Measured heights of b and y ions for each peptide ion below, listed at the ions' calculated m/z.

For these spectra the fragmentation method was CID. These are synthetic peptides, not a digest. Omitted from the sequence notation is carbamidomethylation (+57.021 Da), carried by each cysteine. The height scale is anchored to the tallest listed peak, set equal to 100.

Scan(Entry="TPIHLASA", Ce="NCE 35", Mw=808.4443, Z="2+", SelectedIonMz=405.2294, mzs=np.array([177.087, 199.108, 225.129, 248.124, 281.671, 306.179, 312.192, 317.190, 354.706, 360.706, 449.251, 498.267, 562.335, 611.351, 633.372, 708.404, 720.404]), intensities=np.array([61, 9, 1, 6, 1, 2, 11, 17, 42, 100, 9, 4, 26, 18, 100, 9, 17]), ion=["y2", "b2", "b4 2+", "y3", "b5 2+", "y6 2+", "b3", "b6 2+", "y7 2+", "b7 2+", "b4", "y5", "b5", "y6", "b6", "y7", "b7"])

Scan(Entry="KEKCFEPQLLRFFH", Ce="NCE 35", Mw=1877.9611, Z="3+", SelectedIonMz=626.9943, mzs=np.array([258.145, 303.145, 347.173, 360.203, 386.240, 411.694, 416.745, 450.214, 460.221, 480.774, 524.250, 529.301, 546.270, 580.792, 593.822, 606.315, 637.334, 667.356, 693.339, 715.385, 719.399, 747.372, 788.919, 811.419, 822.381, 832.483, 862.453, 875.940, 919.434, 960.541, 1047.493, 1057.594, 1160.577, 1186.637, 1273.661, 1333.705, 1493.736, 1576.830]), intensities=np.array([2, 2, 1, 1, 2, 2, 2, 4, 2, 3, 5, 58, 2, 8, 3, 10, 1, 7, 2, 6, 14, 24, 7, 37, 23, 13, 100, 42, 1, 2, 1, 11, 1, 1, 1, 1, 1, 1]), ion=["b2", "y2", "b5 2+", "y5 2+", "b3", "b6 2+", "y6 2+", "y3", "b7 2+", "y7 2+", "b8 2+", "y8 2+", "b4", "b9 2+", "y9 2+", "y4", "b10 2+", "y10 2+", "b5", "b11 2+", "y5", "y11 2+", "b12 2+", "y12 2+", "b6", "y6", "b13 2+", "y13 2+", "b7", "y7", "b8", "y8", "b9", "y9", "b10", "y10", "y11", "b12"])

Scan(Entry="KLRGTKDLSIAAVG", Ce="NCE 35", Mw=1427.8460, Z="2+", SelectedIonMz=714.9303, mzs=np.array([242.186, 246.145, 317.182, 398.287, 400.243, 430.266, 437.256, 455.309, 456.785, 500.301, 516.290, 517.298, 556.843, 592.362, 594.341, 627.880, 630.382, 650.883, 677.414, 684.452, 745.409, 799.478, 873.504, 912.562, 974.552, 999.595, 1031.573, 1112.679, 1183.716, 1187.674, 1254.753, 1300.758]), intensities=np.array([1, 1, 1, 1, 1, 1, 1, 1, 1, 1, 1, 1, 5, 13, 1, 37, 1, 3, 100, 2, 1, 4, 1, 3, 1, 2, 1, 5, 1, 1, 1, 1]), ion=["b2", "y3", "y4", "b3", "b7 2+", "y5", "y9 2+", "b4", "b8 2+", "b9 2+", "y11 2+", "y6", "b10 2+", "b11 2+", "y12 2+", "b12 2+", "y7", "y13 2+", "b13 2+", "b6", "y8", "b7", "y9", "b8", "y10", "b9", "y11", "b10", "b11", "y12", "b12", "y13"])

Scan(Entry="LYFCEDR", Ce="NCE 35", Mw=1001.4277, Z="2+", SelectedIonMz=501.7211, mzs=np.array([175.119, 277.155, 290.113, 290.146, 363.647, 419.188, 424.223, 445.179, 579.219, 584.254, 713.296, 726.288, 828.323, 889.351]), intensities=np.array([1, 25, 2, 2, 15, 4, 5, 4, 16, 1, 1, 100, 2, 5]), ion=["y1", "b2", "y4 2+", "y2", "y5 2+", "y3", "b3", "y6 2+", "y4", "b4", "b5", "y5", "b6", "y6"])

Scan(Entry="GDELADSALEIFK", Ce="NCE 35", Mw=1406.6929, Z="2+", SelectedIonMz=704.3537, mzs=np.array([294.181, 302.098, 404.234, 407.265, 415.182, 486.219, 497.266, 536.308, 553.808, 601.246, 618.330, 649.392, 688.278, 720.429, 759.316, 807.461, 872.400, 922.488, 993.525, 1001.442, 1106.609, 1114.526, 1235.652, 1261.595]), intensities=np.array([24, 11, 1, 28, 19, 31, 1, 61, 1, 18, 10, 40, 14, 25, 26, 35, 42, 100, 87, 29, 20, 40, 1, 23]), ion=["y2", "b3", "y7 2+", "y3", "b4", "b5", "y9 2+", "y4", "y10 2+", "b6", "y11 2+", "y5", "b7", "y6", "b8", "y7", "b9", "y8", "y9", "b10", "y10", "b11", "y11", "b12"])

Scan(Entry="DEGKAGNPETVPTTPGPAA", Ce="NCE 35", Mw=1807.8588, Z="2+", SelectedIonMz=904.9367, mzs=np.array([258.145, 302.098, 315.166, 412.219, 430.193, 500.223, 501.230, 513.267, 549.757, 558.252, 598.283, 614.314, 648.807, 672.295, 699.331, 711.367, 754.391, 769.348, 776.368, 782.902, 810.436, 824.894, 847.423, 860.413, 898.390, 911.483, 999.438, 1040.526, 1098.506, 1137.579, 1195.559, 1251.622, 1296.607, 1308.643, 1379.680, 1397.654, 1494.707, 1551.729, 1564.797, 1648.781]), intensities=np.array([1, 1, 1, 30, 1, 1, 1, 4, 1, 1, 1, 1, 1, 8, 1, 96, 1, 1, 1, 3, 8, 1, 1, 7, 1, 1, 6, 1, 100, 14, 1, 1, 3, 1, 6, 27, 1, 2, 1, 1]), ion=["y3", "b3", "y4", "y5", "b4", "b10 2+", "b5", "y6", "b11 2+", "b6", "b12 2+", "y7", "b13 2+", "b7", "b14 2+", "y8", "y16 2+", "b8", "b16 2+", "y17 2+", "y9", "b17 2+", "y18 2+", "b18 2+", "b9", "y10", "b10", "y11", "b11", "y12", "b12", "y13", "b13", "y14", "y15", "b14", "b15", "b16", "y17", "b17"])

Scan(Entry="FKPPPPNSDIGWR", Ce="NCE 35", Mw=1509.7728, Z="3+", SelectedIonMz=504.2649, mzs=np.array([175.119, 181.103, 187.115, 209.614, 235.642, 266.156, 276.171, 284.168, 323.669, 332.694, 361.198, 367.185, 373.223, 389.716, 418.220, 433.232, 470.276, 472.733, 490.745, 521.259, 531.304, 547.287, 567.329, 569.786, 575.798, 618.312, 646.331, 664.382, 668.838, 682.359, 733.363, 778.425, 847.406, 865.457, 944.458, 980.484, 1041.511, 1093.568, 1138.564]), intensities=np.array([1, 1, 1, 1, 1, 1, 31, 6, 1, 3, 2, 2, 1, 5, 19, 3, 2, 4, 5, 5, 9, 3, 1, 2, 1, 100, 5, 1, 1, 3, 7, 2, 3, 1, 2, 1, 1, 1, 1]), ion=["y1", "y2 2+", "b3 2+", "y3 2+", "b4 2+", "y4 2+", "b2", "b5 2+", "y5 2+", "b6 2+", "y2", "y6 2+", "b3", "b7 2+", "y3", "b8 2+", "b4", "y8 2+", "b9 2+", "y9 2+", "y4", "b10 2+", "b5", "y10 2+", "b11 2+", "y11 2+", "y5", "b6", "b12 2+", "y12 2+", "y6", "b7", "y7", "b8", "y8", "b9", "y9", "b10", "y10"])